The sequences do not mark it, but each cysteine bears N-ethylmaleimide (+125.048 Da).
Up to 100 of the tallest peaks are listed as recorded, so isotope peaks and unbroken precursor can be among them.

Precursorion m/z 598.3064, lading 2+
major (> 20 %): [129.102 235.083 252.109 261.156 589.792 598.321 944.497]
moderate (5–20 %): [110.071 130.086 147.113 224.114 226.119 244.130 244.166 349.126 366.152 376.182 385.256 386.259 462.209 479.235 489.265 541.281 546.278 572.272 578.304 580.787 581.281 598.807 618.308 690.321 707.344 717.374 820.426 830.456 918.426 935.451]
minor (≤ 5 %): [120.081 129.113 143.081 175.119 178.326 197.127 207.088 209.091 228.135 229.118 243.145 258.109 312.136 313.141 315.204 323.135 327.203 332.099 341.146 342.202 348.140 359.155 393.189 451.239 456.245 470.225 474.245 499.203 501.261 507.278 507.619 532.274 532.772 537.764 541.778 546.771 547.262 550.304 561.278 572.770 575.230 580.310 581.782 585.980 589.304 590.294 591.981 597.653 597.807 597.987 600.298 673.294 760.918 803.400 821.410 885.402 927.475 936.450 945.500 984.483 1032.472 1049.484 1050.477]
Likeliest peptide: NHNLVEIDNK (prob. 99%)
PTMs: none
Formula: C50H82N16O18
Theoretical neutral mass: 1194.5993 Da
Matched intensity: 61%
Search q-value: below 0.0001
Measured neutral mass: 1194.598 Da
Termini: one end was not made by the enzyme
Order not shown by the fragments: none
Peak assignments: 110.071: imm. H, 129.102: y1-H2O, 130.086: y1-NH3, 147.113: y1, 224.114: a2, 228.135: internal-NL, 229.118: internal-VE, 235.083: b2-NH3, 243.145: y2-H2O, 244.130: y2-NH3, 252.109: b2, 261.156: y2, 327.203: internal-NLV, 342.202: internal-LVE, 348.140: b3-H2O, 349.126: b3-NH3, 359.155: y3-NH3, 366.152: b3, 376.182: y3, 451.239: a4, 456.245: internal-NLVE, 462.209: b4-NH3, 479.235: b4, 489.265: y4, 532.274: y9-H2O 2+, 532.772: y9-NH3 2+, 541.281: y9 2+, 541.778: y9 2+ isotope, 550.304: a5, 561.278: b5-NH3, 578.304: b5, 589.304: precursor-H2O 2+, 589.792: precursor-NH3 2+, 590.294: precursor-NH3 2+ isotope, 600.298: y5-H2O, 618.308: y5, 690.321: b6-NH3, 707.344: b6, 717.374: y6, 803.400: b7-NH3, 820.426: b7, 830.456: y7, 918.426: b8-NH3, 927.475: y8-NH3, 935.451: b8, 936.450: b8 isotope, 944.497: y8, 945.500: y8 isotope, 1032.472: b9-NH3, 1049.484: b9

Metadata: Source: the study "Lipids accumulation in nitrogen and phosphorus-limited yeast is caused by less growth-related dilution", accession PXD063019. The study's record names Yarrowia lipolytica and Rhodotorula toruloides. Experimental condition: strain: IFO0880; material: cells; method: label-free data-dependent acquisition, Orbitrap Fusion Lumos. Digestion protease: trypsin. Fragment ions were generated by HCD.